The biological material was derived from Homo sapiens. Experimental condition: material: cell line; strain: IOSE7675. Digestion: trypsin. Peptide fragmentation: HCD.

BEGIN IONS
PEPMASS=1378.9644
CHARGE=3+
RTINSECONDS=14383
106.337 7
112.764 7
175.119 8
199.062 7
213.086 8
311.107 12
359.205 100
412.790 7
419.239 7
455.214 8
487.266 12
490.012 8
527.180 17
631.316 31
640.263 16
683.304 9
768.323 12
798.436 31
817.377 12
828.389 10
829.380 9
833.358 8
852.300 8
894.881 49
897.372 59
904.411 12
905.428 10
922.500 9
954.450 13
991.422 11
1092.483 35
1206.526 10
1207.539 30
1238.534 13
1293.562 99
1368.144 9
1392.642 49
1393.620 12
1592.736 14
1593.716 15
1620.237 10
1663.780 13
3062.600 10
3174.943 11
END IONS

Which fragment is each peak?
175.119 y1, 359.205 y3, 487.266 y4, 631.316 y6, 817.377 y8, 904.411 y9, 1092.483 y11, 1206.526 y12, 1293.562 y13, 1392.642 y14, 1592.736 y16, 1663.780 y17, 954.450 y19++, 311.107 b2, 527.180 b4, 640.263 b5, 768.323 b6, 897.372 b7, 1238.534 b10

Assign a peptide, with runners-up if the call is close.
  M[Oxidation]YTDIQEPMLSAAQEQFGGNPFASLVSNTSSGEGSQPSR	confident, 99%

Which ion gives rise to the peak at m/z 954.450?
Peak m/z 954.450 -> y19++: the last 19 residues (PFASLVSNTSSGEGSQPSR), charge 2+.

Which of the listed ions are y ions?
y1, y3, y4, y6, y8, y9, y11, y12, y13, y14, y16, y17 and y19.

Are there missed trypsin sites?
No missed cleavages.